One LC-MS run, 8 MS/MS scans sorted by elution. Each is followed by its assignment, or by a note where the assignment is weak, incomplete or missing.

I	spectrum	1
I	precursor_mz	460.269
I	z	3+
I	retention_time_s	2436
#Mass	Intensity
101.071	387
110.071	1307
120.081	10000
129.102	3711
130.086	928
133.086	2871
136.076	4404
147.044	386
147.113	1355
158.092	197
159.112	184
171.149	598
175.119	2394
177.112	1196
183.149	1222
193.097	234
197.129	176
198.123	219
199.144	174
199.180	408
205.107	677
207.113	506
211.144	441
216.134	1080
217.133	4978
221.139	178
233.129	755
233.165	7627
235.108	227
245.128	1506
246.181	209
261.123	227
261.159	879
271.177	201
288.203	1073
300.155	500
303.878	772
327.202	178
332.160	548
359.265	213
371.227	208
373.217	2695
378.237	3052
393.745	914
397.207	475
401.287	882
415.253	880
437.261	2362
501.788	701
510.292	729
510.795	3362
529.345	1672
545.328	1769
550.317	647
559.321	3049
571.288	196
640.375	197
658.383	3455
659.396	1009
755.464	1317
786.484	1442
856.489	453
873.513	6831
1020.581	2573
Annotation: y1 (175.119) | y2 (288.203) | y3 (401.287) | y4 (529.345) | y5 (658.383) | y6 (786.484) | y6²⁺ (393.745) | y7 (873.513) | y7²⁺ (437.261) | y8 (1020.581) | y8²⁺ (510.795) | y9²⁺ (559.321) | y9³⁺ (373.217) | b2 (261.159) | y1-NH3 (158.092) | y2-NH3 (271.177) | y5-H2O (640.375) | y7-NH3 (856.489) | y8-H2O²⁺ (501.788) | y9-H2O²⁺ (550.317) | a2 (233.165) | int IP-CO (183.149) | int SK-H2O (198.123) | int FS-CO (207.113) | int IP (211.144) | int SK (216.134) | int PF-CO (217.133) | int FS (235.108) | int PF (245.128) | int PFS (332.160) | immonium Q (101.071) | immonium F (120.081)
Matches:
1. FIPFSKEQLLR selected as M+1 0.99
Modifications: none; Chemical formula: C66H104N16O16; Share of listed intensity explained: 67%; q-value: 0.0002

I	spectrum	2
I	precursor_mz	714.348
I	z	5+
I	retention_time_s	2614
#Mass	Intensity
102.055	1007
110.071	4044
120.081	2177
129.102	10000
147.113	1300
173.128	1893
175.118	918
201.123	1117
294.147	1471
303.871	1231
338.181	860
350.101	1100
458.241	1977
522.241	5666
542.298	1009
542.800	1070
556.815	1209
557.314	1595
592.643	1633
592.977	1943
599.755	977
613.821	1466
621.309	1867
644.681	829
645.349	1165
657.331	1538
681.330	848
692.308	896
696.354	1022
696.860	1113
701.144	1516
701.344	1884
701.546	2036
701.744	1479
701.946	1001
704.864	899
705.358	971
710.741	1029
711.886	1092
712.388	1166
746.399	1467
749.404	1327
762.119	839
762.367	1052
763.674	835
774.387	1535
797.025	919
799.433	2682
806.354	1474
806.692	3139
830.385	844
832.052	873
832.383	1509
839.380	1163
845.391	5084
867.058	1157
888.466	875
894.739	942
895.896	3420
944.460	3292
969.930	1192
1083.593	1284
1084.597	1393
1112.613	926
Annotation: y1 (147.113) | y2 (294.147) | y4 (522.241) | y5 (621.309) | y6 (749.404) | y12²⁺ (696.860) | y13²⁺ (746.399) | y15²⁺ (888.466) | y15³⁺ (592.643) | y21³⁺ (832.052) | b6 (845.391) | b7 (944.460) | b14²⁺ (895.896) | b16³⁺ (692.308) | b18³⁺ (763.674) | b19³⁺ (806.354) | b20³⁺ (839.380) | y1-H2O (129.102) | y4-CH4SO (458.241) | y5-CH4SO (557.314) | precursor-CH4SO⁵⁺ (701.144) | immonium E (102.055) | immonium H (110.071) | immonium F (120.081) | y15³⁺ isotope (592.977) | precursor-CH4SO⁵⁺ isotope (701.344) | precursor-CH4SO⁵⁺ 2nd isotope (701.546) | precursor-CH4SO⁵⁺ 3rd isotope (701.744) | b19³⁺ isotope (806.692) | y21³⁺ isotope (832.383)
Matches:
1. WERPFEVKDTEEEDFHVDQVTTVKVPMM(+15.99)K selected as M+2 0.85
2. WERPFEVKDTEEEDFHVDQVTTVKVPM(+15.99)MK selected as M+2 0.10
Modifications: oxidation on M28; Chemical formula: C158H241N39O51S2; Share of listed intensity explained: 63%; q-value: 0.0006

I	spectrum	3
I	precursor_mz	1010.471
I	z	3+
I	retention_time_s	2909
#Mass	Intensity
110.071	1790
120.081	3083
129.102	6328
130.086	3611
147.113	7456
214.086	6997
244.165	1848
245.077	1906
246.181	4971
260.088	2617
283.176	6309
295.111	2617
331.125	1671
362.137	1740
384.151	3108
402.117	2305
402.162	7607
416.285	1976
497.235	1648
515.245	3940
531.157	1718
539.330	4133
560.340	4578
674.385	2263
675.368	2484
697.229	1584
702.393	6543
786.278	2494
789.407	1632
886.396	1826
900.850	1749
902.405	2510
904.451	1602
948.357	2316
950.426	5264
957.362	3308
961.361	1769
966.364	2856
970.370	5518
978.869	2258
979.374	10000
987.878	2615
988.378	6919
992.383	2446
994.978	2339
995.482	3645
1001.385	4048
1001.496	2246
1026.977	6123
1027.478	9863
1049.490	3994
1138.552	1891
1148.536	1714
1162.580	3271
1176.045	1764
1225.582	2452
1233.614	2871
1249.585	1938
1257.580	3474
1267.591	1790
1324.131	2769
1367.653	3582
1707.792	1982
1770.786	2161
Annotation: y1 (147.113) | y7 (902.405) | y9 (1148.536) | y10 (1249.585) | y23²⁺ (1324.131) | y24²⁺ (1367.653) | b2 (295.111) | y1-H2O (129.102) | y1-NH3 (130.086) | immonium H (110.071) | immonium F (120.081)
Matches:
1. FM(+15.99)SPLEDQTVKEGETATFVC(+57.02)ELSHEK selected as M+1 0.60

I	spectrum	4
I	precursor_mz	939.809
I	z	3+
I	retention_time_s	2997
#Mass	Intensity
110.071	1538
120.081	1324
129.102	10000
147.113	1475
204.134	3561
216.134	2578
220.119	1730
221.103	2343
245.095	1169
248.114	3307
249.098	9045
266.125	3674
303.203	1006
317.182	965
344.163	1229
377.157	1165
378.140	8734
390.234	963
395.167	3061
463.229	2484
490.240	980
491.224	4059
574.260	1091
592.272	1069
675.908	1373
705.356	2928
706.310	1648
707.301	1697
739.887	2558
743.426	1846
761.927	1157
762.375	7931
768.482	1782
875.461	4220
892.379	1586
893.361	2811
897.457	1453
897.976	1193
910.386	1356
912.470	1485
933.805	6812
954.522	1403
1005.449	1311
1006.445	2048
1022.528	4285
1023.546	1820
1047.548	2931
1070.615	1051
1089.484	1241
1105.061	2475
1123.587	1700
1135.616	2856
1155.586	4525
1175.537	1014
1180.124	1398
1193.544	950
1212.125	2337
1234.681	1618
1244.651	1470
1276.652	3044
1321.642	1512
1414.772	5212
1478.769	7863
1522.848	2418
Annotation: y1 (147.113) | y2 (204.134) | y3 (303.203) | y4 (390.234) | y6 (705.356) | y7 (762.375) | y8 (875.461) | y9 (1022.528) | y10 (1135.616) | y11 (1234.681) | y13 (1478.769) | y13²⁺ (739.887) | y16²⁺ (897.976) | y17²⁺ (954.522) | y19²⁺ (1047.548) | y20²⁺ (1105.061) | y21²⁺ (1155.586) | y22²⁺ (1212.125) | y23²⁺ (1276.652) | b2 (266.125) | b3 (395.167) | b8 (910.386) | y1-H2O (129.102) | y13-CH4SO (1414.772) | y21-CH4SO²⁺ (1123.587) | y22-CH4SO²⁺ (1180.124) | y23-CH4SO²⁺ (1244.651) | b2-H2O (248.114) | b2-NH3 (249.098) | b3-H2O (377.157) | b3-NH3 (378.140) | b4-H2O (490.240) | b4-NH3 (491.224) | b5-NH3 (592.272) | b6-H2O (706.310) | b6-NH3 (707.301) | b8-H2O (892.379) | b8-NH3 (893.361) | b9-NH3 (1006.445) | b11-H2O (1193.544) | b12-H2O (1321.642) | precursor-H2O³⁺ (933.805) | int SK (216.134) | int PM(+15.99) (245.095) | int TSK (317.182) | int PM(+15.99)V (344.163) | immonium H (110.071) | immonium F (120.081)
Matches:
1. QHEITDGEITSKPM(+15.99)VLFLGPW(+31.99)SVGK 0.85
Modifications: oxidation on M14 and dioxidation on W21; Chemical formula: C126H197N31O40S; Share of listed intensity explained: 85%; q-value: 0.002

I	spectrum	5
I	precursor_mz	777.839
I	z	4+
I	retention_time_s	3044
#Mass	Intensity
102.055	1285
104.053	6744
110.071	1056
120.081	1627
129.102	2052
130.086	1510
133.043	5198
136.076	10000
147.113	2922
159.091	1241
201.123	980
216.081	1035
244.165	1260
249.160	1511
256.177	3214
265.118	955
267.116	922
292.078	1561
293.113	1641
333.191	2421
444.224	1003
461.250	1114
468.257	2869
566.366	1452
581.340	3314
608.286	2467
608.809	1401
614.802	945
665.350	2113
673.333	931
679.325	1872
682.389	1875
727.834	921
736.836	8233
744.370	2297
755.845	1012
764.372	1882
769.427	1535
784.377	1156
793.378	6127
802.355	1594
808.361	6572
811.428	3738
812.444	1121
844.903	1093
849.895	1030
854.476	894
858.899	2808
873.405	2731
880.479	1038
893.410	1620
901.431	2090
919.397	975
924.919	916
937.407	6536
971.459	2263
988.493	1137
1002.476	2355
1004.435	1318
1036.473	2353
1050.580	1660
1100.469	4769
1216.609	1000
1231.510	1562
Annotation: y1 (147.113) | y2 (333.191) | y3 (461.250) | y4 (608.286) | y6 (808.361) | y7 (937.407) | y8 (1100.469) | y9 (1231.510) | b2 (256.177) | b4 (468.257) | b5 (581.340) | b6 (682.389) | b7 (811.428) | b8 (971.459) | b10²⁺ (614.802) | b11²⁺ (679.325) | b12²⁺ (736.836) | b13²⁺ (793.378) | b14²⁺ (858.899) | b16²⁺ (1004.435) | y1-H2O (129.102) | y1-NH3 (130.086) | y3-NH3 (444.224) | y5-CH4SO (673.333) | y6-CH4SO (744.370) | y7-CH4SO (873.405) | y7-H2O (919.397) | y8-CH4SO (1036.473) | b2-NH3²⁺ (120.081) | b12-H2O²⁺ (727.834) | b13-H2O²⁺ (784.377) | b14-H2O²⁺ (849.895) | int YE-CO (265.118) | int MC(+57.02) (292.078) | int YE (293.113) | immonium E (102.055) | immonium M (104.053) | immonium C(cam) (133.043) | immonium Y (136.076) | immonium W (159.091)
Matches:
1. RVPDITEC(+57.02)KEEDIMC(+57.02)MYEAEM(+15.99)QWK selected as M+1 0.99
Modifications: carbamidomethylation on C8, carbamidomethylation on C15 and oxidation on M21; Chemical formula: C130H203N33O45S5; Share of listed intensity explained: 78%; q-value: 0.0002

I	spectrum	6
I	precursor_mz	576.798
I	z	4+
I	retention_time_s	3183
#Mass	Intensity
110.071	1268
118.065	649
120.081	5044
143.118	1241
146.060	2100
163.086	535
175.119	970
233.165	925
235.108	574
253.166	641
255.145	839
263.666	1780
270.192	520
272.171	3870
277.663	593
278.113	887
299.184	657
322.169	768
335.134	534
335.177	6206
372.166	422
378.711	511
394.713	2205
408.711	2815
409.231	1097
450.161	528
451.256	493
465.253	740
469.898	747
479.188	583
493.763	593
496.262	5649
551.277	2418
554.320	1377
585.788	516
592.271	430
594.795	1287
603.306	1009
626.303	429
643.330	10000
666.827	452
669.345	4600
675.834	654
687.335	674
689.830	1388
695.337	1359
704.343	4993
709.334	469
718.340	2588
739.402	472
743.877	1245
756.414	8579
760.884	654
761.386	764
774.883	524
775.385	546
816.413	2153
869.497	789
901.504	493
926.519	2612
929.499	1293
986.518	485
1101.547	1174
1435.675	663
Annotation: y1 (175.119) | y2 (272.171) | y3 (409.231) | y4 (496.262) | y5 (643.330) | y5²⁺ (322.169) | y6 (756.414) | y6²⁺ (378.711) | y7 (869.497) | y8 (926.519) | b2 (270.192) | b4 (554.320) | b4²⁺ (277.663) | b5 (669.345) | b5²⁺ (335.177) | b6 (816.413) | b6²⁺ (408.711) | b7 (929.499) | b7²⁺ (465.253) | b8 (986.518) | b8²⁺ (493.763) | b9 (1101.547) | b9²⁺ (551.277) | b10²⁺ (594.795) | b11²⁺ (689.830) | b12 (1435.675) | b12²⁺ (718.340) | b13²⁺ (774.883) | y2-NH3 (255.145) | y5-NH3 (626.303) | b2-NH3 (253.166) | b10-H2O²⁺ (585.788) | b12-H2O²⁺ (709.334) | a7 (901.504) | int FS (235.108) | int SW(+3.99) (278.113) | int SW(+3.99)G (335.134) | int FSH (372.166) | int GDSW(+3.99) (450.161) | immonium H (110.071) | immonium F (120.081) | b13²⁺ isotope (775.385)
Matches:
1. IRFHDFLGDSW(+3.99)GILFSHPR 0.90
Modifications: oxidation to kynurenine on W11; Chemical formula: C108H154N30O27; Share of listed intensity explained: 76%; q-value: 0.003

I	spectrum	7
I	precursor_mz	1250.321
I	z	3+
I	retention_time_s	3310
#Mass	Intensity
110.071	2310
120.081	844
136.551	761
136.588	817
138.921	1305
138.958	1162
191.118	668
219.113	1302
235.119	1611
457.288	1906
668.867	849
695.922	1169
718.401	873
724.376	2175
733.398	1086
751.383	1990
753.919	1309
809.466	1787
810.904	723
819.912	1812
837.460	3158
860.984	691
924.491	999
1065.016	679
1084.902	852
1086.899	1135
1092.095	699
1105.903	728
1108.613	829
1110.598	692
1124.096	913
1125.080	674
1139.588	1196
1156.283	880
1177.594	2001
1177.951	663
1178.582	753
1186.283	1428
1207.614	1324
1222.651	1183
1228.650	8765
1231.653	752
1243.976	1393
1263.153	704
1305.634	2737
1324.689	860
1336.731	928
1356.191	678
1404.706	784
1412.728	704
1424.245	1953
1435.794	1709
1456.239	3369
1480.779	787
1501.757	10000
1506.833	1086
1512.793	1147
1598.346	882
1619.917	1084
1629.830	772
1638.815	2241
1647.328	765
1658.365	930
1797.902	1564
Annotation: y4 (457.288) | y6 (733.398) | y12 (1305.634) | y13 (1404.706) | y14 (1501.757) | y14²⁺ (751.383) | y15 (1638.815) | y15²⁺ (819.912) | y19²⁺ (1065.016) | y23²⁺ (1263.153) | y25²⁺ (1356.191) | y26²⁺ (1412.728) | y27²⁺ (1456.239) | y28²⁺ (1512.793) | y30²⁺ (1629.830) | y31²⁺ (1658.365) | y32³⁺ (1139.588) | b2 (219.113) | b7 (724.376) | b8 (837.460) | b9 (924.491) | b11 (1108.613) | b13 (1336.731) | b13²⁺ (668.867) | b14 (1435.794) | b14²⁺ (718.401) | b15 (1506.833) | b15²⁺ (753.919) | b16 (1619.917) | b17²⁺ (860.984) | b21²⁺ (1124.096) | y15-H2O²⁺ (810.904) | y27-CH4SO²⁺ (1424.245) | y28-CH4SO²⁺ (1480.779) | a2 (191.118) | a8 (809.466) | precursor-CH4SO³⁺ (1228.650) | precursor-H2O³⁺ (1243.976) | int PH (235.119) | immonium H (110.071) | immonium F (120.081)
Matches:
1. AFLTGPHISLADLVAITELM(+15.99)HPVGAGC(+57.02)QVFEGRPK selected as M+1 0.99
Modifications: oxidation on M20 and carbamidomethylation on C27; Chemical formula: C168H267N45O48S2; Share of listed intensity explained: 76%; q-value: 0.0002

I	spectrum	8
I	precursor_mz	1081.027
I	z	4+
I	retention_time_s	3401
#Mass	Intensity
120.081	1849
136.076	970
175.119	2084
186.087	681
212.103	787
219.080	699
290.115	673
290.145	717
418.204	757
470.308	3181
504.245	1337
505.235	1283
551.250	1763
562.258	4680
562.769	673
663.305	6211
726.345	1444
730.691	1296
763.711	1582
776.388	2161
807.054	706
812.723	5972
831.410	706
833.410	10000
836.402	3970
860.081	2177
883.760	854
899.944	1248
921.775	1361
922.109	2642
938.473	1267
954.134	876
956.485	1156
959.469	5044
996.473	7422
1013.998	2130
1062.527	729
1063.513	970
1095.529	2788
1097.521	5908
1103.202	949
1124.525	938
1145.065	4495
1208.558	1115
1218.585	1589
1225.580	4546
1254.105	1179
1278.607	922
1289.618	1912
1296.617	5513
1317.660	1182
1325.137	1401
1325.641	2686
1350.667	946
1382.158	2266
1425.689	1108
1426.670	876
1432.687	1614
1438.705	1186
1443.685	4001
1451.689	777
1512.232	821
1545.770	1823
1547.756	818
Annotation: y1 (175.119) | y2 (290.145) | y3 (418.204) | y4 (505.235) | y5 (562.258) | y6 (663.305) | y7 (776.388) | y8 (833.410) | y9 (996.473) | y10 (1097.521) | y11 (1225.580) | y12 (1296.617) | y13 (1443.685) | b4 (551.250) | b9 (1124.525) | b9²⁺ (562.769) | b12 (1451.689) | b12²⁺ (726.345) | b14²⁺ (831.410) | b15²⁺ (899.944) | b16²⁺ (956.485) | b17²⁺ (1013.998) | b18²⁺ (1095.529) | b18³⁺ (730.691) | b19²⁺ (1145.065) | b19³⁺ (763.711) | b20²⁺ (1218.585) | b20³⁺ (812.723) | b21²⁺ (1254.105) | b21³⁺ (836.402) | b22²⁺ (1289.618) | b22³⁺ (860.081) | b23²⁺ (1325.137) | b23³⁺ (883.760) | b24²⁺ (1382.158) | b24³⁺ (921.775) | b25²⁺ (1438.705) | b25³⁺ (959.469) | b26²⁺ (1512.232) | b27²⁺ (1547.756) | y11-NH3 (1208.558) | y12-H2O (1278.607) | y13-NH3 (1426.670) | int AN (186.087) | int NP (212.103) | int M(+15.99)A (219.080) | int M(+15.99)AA (290.115) | immonium F (120.081) | immonium Y (136.076) | b24³⁺ isotope (922.109) | b23²⁺ isotope (1325.641)
Matches:
1. RC(+57.02)PHPLTFDVNNPLHLDYVM(+15.99)AAANLFAQTYGLTGSQDR selected as M+2 0.99
Modifications: carbamidomethylation on C2 and oxidation on M20; Chemical formula: C190H288N54O58S2; Share of listed intensity explained: 88%; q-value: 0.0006

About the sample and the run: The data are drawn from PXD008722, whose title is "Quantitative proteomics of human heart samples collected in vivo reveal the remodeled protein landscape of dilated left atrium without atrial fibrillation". Species: Homo sapiens. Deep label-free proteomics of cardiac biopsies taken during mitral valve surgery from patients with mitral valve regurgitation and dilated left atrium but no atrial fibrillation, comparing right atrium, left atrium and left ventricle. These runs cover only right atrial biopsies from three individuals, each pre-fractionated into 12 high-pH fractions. Sample details: material: right atrium biopsy; clinical group: mitral valve regurgitation; fraction: 6. The enzyme used for digestion was trypsin. Fragmentation: HCD; instrument: Q Exactive.